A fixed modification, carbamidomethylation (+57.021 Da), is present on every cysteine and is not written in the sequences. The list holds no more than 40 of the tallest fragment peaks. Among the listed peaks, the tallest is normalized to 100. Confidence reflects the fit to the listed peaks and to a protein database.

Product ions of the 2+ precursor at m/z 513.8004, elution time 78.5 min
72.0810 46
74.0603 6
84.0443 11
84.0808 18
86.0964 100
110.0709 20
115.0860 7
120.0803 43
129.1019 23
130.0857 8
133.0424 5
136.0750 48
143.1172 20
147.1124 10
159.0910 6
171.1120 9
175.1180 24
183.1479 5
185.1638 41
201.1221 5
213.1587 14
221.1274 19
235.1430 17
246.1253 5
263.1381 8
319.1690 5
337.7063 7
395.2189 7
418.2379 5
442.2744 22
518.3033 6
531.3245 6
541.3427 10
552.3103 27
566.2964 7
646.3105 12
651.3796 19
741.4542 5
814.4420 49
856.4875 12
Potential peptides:
#1 LVYVYLTR (0.98)
PTMs: none | Monoisotopic mass: 1025.5910 Da | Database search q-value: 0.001 | Precursor neutral mass: 1025.586 Da
Annotation: 72.0810 -> imm. V | 74.0603 -> imm. T | 86.0964 -> imm. L/I | 136.0750 -> imm. Y | 175.1180 -> y(1) | 185.1638 -> a(2) | 213.1587 -> b(2) | 235.1430 -> internal-VY-CO | 263.1381 -> internal-VY | 552.3103 -> y(4) | 651.3796 -> y(5) | 814.4420 -> y(6)

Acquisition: The sample material stems from Mytilus edulis. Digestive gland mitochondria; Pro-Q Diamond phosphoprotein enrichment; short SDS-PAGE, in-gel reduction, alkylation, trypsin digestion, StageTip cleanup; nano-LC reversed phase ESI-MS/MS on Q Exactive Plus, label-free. Peptides were generated by digestion with trypsin.